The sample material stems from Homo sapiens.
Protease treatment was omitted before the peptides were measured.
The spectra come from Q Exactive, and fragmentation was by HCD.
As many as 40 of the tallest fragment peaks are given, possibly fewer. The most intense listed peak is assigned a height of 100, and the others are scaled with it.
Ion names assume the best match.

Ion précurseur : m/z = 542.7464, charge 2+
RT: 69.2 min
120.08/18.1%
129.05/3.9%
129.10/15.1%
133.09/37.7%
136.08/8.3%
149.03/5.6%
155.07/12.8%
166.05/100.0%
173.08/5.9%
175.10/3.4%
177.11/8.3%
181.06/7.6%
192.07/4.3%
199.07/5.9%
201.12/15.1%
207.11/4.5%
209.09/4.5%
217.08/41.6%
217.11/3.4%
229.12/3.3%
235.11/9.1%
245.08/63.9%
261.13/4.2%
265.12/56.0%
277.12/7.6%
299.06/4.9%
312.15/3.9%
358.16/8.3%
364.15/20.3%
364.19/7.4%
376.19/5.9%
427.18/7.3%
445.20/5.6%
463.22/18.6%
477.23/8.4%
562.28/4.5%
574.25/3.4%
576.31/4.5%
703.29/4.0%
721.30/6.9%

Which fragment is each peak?
166.05 is y1 | 265.12 is y2 | 364.19 is y3 | 245.08 is b2 | 358.16 is b3 | 721.30 is b6 | 201.12 is y2-CH4SO | 427.18 is b4-H2O | 574.25 is b5-H2O | 703.29 is b6-H2O | 217.08 is a2 | 207.11 is SF-CO internal | 229.12 is EV internal | 235.11 is SF internal | 277.12 is FE internal | 364.15 is SFE internal | 376.19 is FEV internal | 463.22 is SFEV internal | 477.23 is EISF internal | 120.08 is imm F

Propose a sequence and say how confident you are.
  DEISFEVVM[Oxidation] (confident)